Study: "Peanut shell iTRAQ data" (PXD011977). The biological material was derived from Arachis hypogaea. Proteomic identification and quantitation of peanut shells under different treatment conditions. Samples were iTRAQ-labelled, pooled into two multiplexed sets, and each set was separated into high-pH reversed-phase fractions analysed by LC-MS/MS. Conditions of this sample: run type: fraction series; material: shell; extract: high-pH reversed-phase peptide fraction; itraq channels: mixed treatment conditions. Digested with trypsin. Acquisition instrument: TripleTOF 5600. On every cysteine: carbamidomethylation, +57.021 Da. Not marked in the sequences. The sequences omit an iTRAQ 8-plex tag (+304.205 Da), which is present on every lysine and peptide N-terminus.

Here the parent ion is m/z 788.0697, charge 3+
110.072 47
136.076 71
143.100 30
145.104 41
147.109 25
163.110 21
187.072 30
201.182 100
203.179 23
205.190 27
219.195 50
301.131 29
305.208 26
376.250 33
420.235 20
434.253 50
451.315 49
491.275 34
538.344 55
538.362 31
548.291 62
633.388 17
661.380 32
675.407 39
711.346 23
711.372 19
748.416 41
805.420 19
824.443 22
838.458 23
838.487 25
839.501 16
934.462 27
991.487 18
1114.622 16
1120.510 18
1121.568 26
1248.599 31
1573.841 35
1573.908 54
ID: ENLSGEGEQYIYHSK (prob. 99%)
Molecular formula: C90[13C]14H160N26[15N]2O34 | Intensity explained: 48% | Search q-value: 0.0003 | Measured neutral mass: 2361.187 Da | Residues the ladder does not order: E8-Q9, Y10-I11
Annotation: 110.072 = immonium H | 136.076 = immonium Y | 187.072 = GE internal | 305.208 = tag ion | 434.253 = b1 | 451.315 = y1 | 538.344 = y2 | 548.291 = b2 | 633.388 = a3 | 661.380 = b3 | 675.407 = y3 | 748.416 = b4 | 805.420 = b5 | 838.458 = y4 | 934.462 = b6 | 991.487 = b7 | 1114.622 = y6 | 1248.599 = b9